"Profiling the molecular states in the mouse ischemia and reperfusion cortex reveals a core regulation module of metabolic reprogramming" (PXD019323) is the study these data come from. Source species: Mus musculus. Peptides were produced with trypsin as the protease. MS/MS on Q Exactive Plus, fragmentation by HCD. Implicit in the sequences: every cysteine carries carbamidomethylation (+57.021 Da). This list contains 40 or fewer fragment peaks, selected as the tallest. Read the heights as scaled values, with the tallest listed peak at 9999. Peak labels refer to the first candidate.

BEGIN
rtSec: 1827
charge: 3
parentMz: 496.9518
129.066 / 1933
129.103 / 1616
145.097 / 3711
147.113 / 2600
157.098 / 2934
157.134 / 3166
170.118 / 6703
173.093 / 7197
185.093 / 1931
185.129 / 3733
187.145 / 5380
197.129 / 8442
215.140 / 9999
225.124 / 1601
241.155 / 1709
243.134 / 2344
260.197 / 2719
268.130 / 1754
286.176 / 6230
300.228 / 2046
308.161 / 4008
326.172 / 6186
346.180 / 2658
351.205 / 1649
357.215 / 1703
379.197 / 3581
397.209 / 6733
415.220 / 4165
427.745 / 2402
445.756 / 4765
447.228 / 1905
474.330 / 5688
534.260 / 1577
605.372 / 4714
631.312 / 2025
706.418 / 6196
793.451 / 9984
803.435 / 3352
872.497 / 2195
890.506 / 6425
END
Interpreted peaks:
215.14 → a2+
793.45 → y6+
173.09 → internal TA
397.21 → b4-H2O+
890.51 → y7+
286.18 → internal ITA
706.42 → y5+
326.17 → b3-H2O+
474.33 → y3+
445.76 → y7++
605.37 → y4+
415.22 → b4+
185.13 → internal AL
145.10 → internal TA-CO
157.13 → internal AL-CO
157.10 → internal PS-CO
260.20 → y2+
346.18 → internal MK(hib)
147.11 → y1+
243.13 → b2+
872.50 → y7-H2O+
631.31 → internal PSTMK(hib)
185.09 → internal PS
447.23 → internal TMK(hib)
357.22 → internal TALA
129.10 → y1-H2O+
225.12 → b2-H2O+
534.26 → internal STMK(hib)
Candidate: EITALAPSTMK(hib)IK
Confidence: high, 90%
Calculated mass: 1487.8269 Da | Precursor mass error: +4.5 ppm | Bond coverage: 9 of 12 | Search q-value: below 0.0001 | Neutral mass: 1487.834 Da | Residues whose order the peaks leave open: E1-I2, T3-A4, L5-A6